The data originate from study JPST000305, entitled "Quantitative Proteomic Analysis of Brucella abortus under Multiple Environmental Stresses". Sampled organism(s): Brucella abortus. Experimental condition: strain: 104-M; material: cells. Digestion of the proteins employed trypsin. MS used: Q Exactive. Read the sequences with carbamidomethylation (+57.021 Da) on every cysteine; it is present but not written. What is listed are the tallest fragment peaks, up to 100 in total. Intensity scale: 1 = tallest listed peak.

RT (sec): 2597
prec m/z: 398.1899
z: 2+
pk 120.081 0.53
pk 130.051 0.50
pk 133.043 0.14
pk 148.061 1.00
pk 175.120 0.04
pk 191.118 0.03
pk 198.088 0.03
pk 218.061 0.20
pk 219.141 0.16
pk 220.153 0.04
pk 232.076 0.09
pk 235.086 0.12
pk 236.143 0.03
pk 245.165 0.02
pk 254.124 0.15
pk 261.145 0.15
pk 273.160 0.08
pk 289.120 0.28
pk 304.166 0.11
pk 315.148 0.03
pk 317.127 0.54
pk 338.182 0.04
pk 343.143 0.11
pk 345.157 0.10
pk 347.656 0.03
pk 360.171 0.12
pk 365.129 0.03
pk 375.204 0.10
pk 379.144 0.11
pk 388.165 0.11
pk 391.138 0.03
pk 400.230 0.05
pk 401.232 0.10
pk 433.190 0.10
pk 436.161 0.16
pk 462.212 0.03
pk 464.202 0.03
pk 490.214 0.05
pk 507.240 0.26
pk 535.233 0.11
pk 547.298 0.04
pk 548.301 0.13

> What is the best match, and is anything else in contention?
FACGVIE, probability 90%

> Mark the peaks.
* 148.061 = y1
* 261.145 = y2
* 379.144 = b3
* 436.161 = b4
* 535.233 = b5
* 130.051 = y1-H2O
* 191.118 = a2
* 507.240 = a5
* 218.061 = int CG
* 232.076 = int AC
* 317.127 = int CGV
* 388.165 = int ACGV
* 120.081 = F immonium
* 133.043 = C(cam) immonium

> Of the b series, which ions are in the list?
b3, b4 and b5.